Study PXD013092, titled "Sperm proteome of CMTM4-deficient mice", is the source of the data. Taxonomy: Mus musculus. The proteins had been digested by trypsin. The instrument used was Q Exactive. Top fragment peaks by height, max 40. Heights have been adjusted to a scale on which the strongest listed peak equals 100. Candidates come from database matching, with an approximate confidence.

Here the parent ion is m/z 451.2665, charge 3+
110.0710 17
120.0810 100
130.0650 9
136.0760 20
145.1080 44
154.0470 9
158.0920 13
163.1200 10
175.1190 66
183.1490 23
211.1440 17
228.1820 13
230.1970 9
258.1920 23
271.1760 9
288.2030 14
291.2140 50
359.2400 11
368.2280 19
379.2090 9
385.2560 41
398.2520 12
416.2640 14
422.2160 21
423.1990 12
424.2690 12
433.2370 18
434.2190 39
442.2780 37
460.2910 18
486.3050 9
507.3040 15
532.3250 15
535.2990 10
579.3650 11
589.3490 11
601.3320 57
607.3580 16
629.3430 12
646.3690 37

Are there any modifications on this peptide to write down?
Yes: an iTRAQ 4-plex tag on the N-terminus.

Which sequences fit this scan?
(+144.10)-LTTFVNFPLR
Confidence in the match: confident, 99%

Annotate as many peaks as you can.
120.0810 imm. F | 145.1080 intact tag | 158.0920 y(1)-NH3 | 175.1190 y(1) | 183.1490 int. PL-CO | 211.1440 int. PL | 230.1970 a(1) | 258.1920 b(1) | 271.1760 y(2)-NH3 | 288.2030 y(2) | 359.2400 b(2) | 368.2280 y(3)-NH3 | 385.2560 y(3) | 442.2780 b(3)-H2O | 460.2910 b(3) | 532.3250 y(4) | 579.3650 a(4) | 589.3490 b(4)-H2O | 607.3580 b(4) | 629.3430 y(5)-NH3 | 646.3690 y(5)

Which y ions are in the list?
y1, y2, y3, y4 and y5.

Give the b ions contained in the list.
b1, b2, b3 and b4.